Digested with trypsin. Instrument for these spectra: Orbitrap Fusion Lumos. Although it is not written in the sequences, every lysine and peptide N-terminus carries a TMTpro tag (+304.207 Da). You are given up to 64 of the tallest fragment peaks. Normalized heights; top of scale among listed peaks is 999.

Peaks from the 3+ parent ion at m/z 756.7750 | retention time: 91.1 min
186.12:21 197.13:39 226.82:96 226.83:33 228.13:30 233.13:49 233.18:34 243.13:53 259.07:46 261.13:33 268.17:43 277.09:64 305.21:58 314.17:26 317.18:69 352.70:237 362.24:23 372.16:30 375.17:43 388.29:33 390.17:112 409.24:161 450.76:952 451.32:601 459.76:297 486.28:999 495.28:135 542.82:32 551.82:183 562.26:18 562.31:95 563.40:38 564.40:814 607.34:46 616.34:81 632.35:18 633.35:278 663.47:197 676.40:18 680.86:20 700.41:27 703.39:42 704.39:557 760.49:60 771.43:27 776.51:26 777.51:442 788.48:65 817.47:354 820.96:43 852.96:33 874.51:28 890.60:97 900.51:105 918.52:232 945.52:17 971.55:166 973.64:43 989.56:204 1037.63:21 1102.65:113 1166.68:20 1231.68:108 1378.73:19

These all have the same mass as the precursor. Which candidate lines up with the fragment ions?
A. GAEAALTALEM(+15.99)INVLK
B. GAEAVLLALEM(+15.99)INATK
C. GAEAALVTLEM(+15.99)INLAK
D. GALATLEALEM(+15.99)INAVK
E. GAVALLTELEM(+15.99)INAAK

A, GAEAALTALEM(+15.99)INVLK.

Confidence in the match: 99%
Peak identities:
ion	m/z
IN internal	228.13
M(+15.99)I-CO internal	233.13
LE internal	243.13
EM(+15.99)-H2O internal	259.07
M(+15.99)I internal	261.13
EM(+15.99) internal	277.09
cleaved tag	305.21
ALE internal	314.17
b1	362.24
LEM(+15.99)-H2O internal	372.16
M(+15.99)IN internal	375.17
LEM(+15.99) internal	390.17
y1	451.32
b3	562.31
y2	564.40
b4	633.35
y3	663.47
a5	676.40
b5	704.39
y4-NH3	760.49
y4	777.51
b6	817.47
y5	890.60
b7-H2O	900.51
b7	918.52
b8-H2O	971.55
y6-CH4SO	973.64
b8	989.56
y6	1037.63
b9	1102.65
y7	1166.68
b10	1231.68
b11	1378.73